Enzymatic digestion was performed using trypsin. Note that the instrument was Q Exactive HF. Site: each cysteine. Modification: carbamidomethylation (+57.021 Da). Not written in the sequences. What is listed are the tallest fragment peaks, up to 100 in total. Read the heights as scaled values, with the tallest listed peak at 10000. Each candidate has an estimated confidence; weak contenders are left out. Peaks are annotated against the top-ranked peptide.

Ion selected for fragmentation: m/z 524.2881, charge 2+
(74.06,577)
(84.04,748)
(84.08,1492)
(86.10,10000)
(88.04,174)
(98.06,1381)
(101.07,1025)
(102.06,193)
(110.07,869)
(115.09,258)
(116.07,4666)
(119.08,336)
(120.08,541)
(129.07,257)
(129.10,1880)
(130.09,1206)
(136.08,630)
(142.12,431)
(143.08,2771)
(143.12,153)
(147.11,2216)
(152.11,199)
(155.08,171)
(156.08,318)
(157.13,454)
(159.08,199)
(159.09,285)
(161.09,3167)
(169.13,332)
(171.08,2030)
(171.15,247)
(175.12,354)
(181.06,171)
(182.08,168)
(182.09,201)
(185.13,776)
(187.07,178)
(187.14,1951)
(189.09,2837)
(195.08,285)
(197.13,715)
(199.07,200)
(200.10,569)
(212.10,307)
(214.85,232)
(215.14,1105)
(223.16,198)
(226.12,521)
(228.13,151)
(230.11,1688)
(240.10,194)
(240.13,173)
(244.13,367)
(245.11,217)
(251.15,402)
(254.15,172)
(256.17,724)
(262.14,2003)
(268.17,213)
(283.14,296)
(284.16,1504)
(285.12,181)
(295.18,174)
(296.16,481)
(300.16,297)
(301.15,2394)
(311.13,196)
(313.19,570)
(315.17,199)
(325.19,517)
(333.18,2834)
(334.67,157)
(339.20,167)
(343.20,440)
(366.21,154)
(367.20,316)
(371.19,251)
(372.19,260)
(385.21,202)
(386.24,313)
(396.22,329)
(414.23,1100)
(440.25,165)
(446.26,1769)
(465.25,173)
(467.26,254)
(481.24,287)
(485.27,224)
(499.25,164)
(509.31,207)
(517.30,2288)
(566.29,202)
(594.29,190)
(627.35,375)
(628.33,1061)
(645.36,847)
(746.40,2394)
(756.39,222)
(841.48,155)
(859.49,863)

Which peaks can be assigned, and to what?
[(74.06, "Imm-T"), (84.04, "Imm-Q-NH3"), (84.08, "Imm-K-NH3"), (86.10, "Imm-L/I"), (88.04, "Imm-D"), (101.07, "Imm-Q"), (129.10, "y1-H2O"), (130.09, "y1-NH3"), (147.11, "y1"), (157.13, "AL-CO internal"), (159.08, "AD-CO internal"), (161.09, "a2"), (171.08, "b2-H2O"), (185.13, "AL internal"), (187.07, "AD internal"), (187.14, "TL-CO internal"), (189.09, "b2"), (197.13, "TL-H2O internal"), (200.10, "QA internal"), (212.10, "TQ-H2O internal"), (215.14, "TL internal"), (230.11, "TQ internal"), (244.13, "y2-H2O"), (245.11, "y2-NH3"), (256.17, "ALA internal"), (262.14, "y2"), (283.14, "TQA-H2O internal"), (284.16, "b3-H2O"), (300.16, "LAD internal"), (301.15, "TQA internal"), (313.19, "QAL internal"), (315.17, "y3-H2O"), (325.19, "LTQ-H2O internal"), (333.18, "y3"), (343.20, "LTQ internal"), (371.19, "ALAD internal"), (385.21, "b4-H2O"), (414.23, "LTQA internal"), (446.26, "y4"), (517.30, "y5"), (627.35, "y6-H2O"), (628.33, "y6-NH3"), (645.36, "y6"), (746.40, "y7"), (841.48, "y8-H2O"), (859.49, "y8")]

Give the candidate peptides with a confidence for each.
STLTQALADK
Est. probability: 99%

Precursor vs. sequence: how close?
Theory gives m/z 524.2877; the error is then +0.8 ppm.